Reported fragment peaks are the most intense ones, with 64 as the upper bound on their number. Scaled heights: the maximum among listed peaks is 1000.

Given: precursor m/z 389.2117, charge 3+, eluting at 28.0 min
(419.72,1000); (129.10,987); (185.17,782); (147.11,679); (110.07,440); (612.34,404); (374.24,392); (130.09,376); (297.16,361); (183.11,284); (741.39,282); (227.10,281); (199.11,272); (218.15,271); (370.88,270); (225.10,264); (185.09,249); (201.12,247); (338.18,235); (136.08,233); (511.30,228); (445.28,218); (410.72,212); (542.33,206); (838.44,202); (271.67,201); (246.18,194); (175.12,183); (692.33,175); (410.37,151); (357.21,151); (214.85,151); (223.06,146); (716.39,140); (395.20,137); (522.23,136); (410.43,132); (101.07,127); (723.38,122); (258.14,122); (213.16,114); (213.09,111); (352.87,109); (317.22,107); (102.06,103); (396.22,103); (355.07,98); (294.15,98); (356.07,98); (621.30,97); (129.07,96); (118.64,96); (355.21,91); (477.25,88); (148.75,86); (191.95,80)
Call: VLDPETHGVAK, almost certain
Formula: C51H84N14O17
Source protein: Sorting nexin-3 (DPMN_043234, A0A9D4D1Z1)
Position in protein: 31-41
Observed mass: 1164.613 Da
Interpreted peaks: {"102.06": "imm. E", "110.07": "imm. H", "129.10": "y1-H2O", "130.09": "y1-NH3", "147.11": "y1", "185.09": "DP-CO internal", "185.17": "a2", "199.11": "PE-CO internal", "201.12": "y2-NH3", "213.09": "DP internal", "213.16": "b2", "218.15": "y2", "227.10": "PE internal", "294.15": "HGV internal", "317.22": "y3", "357.21": "y4-NH3", "374.24": "y4", "395.20": "THGV internal", "410.72": "y8-H2O²⁺", "419.72": "y8²⁺", "511.30": "y5", "612.34": "y6", "621.30": "PETHGV internal", "723.38": "y7-H2O", "741.39": "y7", "838.44": "y8"}

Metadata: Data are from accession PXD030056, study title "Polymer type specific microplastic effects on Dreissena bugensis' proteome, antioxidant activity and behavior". Source organism: Dreissena rostriformis bugensis. Conditions of this sample: material: digestive gland. Digestion was done with trypsin. Instrument: Q Exactive HF-X.